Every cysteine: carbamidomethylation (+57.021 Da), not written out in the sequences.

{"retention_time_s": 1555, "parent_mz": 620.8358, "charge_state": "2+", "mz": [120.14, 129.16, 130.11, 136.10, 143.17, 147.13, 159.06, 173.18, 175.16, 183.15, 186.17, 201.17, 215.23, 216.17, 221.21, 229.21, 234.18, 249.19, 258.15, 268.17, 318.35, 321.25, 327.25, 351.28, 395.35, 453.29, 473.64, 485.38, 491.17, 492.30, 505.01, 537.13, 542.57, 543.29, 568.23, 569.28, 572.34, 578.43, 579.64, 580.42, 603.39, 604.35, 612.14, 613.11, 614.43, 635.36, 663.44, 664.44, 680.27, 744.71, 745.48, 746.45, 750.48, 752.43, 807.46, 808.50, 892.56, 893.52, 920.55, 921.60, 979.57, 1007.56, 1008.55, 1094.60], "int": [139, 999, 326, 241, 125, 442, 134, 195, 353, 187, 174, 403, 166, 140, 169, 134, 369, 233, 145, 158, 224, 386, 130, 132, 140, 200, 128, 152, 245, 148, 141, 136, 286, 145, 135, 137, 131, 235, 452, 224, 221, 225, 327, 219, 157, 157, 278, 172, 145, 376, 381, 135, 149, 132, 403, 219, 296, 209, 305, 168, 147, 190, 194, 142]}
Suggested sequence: [Gln->pyro-Glu]-QRANPISGISSK
How sure: high, 99%
Precursor mass error: -0.1 ppm | Source protein: Cytochrome c oxidase subunit IV (A0A913WS89) | Organism: Exaiptasia diaphana | Neutral mass: 1239.657 Da
Peak annotations: 147.13 = y1, 234.18 = y2, 321.25 = y3, 578.43 = y6, 268.17 = b2, 453.29 = b4, 663.44 = b6, 750.48 = b7, 807.46 = b8, 920.55 = b9, 1007.56 = b10, 1094.60 = b11, 129.16 = y1-18, 892.56 = a9, 979.57 = a10, 612.14 = precursor-18^2+, 808.50 = b8 isotope, 921.60 = b9 isotope

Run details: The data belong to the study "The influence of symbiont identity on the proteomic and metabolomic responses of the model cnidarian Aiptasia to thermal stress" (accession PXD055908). The sample was taken from Exaiptasia diaphana. Sample details: material: host tissue fraction (symbionts removed). Proteolytic enzyme: trypsin. Instrument: Orbitrap Fusion Lumos; fragmentation: HCD. Low-resolution MS/MS; allow 0.5 m/z on fragment masses.